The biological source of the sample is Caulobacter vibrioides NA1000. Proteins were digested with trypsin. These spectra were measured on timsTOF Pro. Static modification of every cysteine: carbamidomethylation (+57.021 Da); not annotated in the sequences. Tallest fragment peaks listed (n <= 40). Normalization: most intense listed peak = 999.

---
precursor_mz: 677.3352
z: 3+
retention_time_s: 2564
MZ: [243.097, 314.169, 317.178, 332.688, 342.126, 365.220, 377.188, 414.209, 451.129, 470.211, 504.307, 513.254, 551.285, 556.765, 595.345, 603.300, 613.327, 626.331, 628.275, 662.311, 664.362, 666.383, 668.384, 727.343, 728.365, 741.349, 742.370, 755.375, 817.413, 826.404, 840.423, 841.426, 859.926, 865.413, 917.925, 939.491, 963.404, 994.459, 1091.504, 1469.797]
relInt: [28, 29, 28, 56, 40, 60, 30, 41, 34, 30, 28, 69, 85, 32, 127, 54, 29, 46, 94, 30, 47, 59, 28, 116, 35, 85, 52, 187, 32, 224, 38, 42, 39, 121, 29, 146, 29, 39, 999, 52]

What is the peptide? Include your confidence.
1. VVDPAICALPEDAQADFAK - 99%

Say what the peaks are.
b3 = 314.169, y3 = 365.220, y5 = 551.285, b6 = 595.345, internal PAICAL = 626.331, y6-NH3 = 662.311, b7 = 755.375, b8 = 826.404, y8 = 865.413, b9 = 939.491, y9 = 994.459, y10 = 1091.504

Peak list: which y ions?
y3, y5, y8, y9 and y10.